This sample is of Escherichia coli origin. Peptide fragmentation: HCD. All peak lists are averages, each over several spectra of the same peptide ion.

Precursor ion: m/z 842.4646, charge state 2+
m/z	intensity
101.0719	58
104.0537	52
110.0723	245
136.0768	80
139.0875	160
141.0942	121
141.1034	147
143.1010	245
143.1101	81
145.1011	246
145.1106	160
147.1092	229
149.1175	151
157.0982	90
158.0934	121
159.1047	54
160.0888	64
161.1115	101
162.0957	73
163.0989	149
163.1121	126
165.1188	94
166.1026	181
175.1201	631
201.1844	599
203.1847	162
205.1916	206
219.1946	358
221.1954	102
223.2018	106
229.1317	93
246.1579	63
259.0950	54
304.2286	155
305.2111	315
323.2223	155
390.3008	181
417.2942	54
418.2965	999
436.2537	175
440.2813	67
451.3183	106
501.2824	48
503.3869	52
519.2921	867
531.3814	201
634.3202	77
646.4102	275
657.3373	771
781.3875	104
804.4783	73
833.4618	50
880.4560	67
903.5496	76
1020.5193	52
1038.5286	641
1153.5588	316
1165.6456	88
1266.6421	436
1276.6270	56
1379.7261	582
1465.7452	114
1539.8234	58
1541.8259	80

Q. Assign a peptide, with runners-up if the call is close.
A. (+304.21)-LIDGTVFDSSVAR (very strong)

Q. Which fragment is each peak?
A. y1-NH3 at 158.0934, y1 at 175.1201, y2-NH3 at 229.1317, y2 at 246.1579, cleaved tag at 305.2111, a1 at 390.3008, b1 at 418.2965, y5-H2O at 501.2824, a2 at 503.3869, y5 at 519.2921, b2 at 531.3814, y6 at 634.3202, b3 at 646.4102, y7 at 781.3875, b5 at 804.4783, prec-H2O²⁺ at 833.4618, y8 at 880.4560, b6 at 903.5496, y10-H2O at 1020.5193, y10 at 1038.5286, y11 at 1153.5588, b8 at 1165.6456, y12 at 1266.6421

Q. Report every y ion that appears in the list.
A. y1, y2, y5, y6, y7, y8, y10, y11 and y12.

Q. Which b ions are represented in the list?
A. b1, b2, b3, b5, b6 and b8.

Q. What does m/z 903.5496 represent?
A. The ion b6 accounts for m/z 903.5496: the first 6 residues (LIDGTV), charge 1+.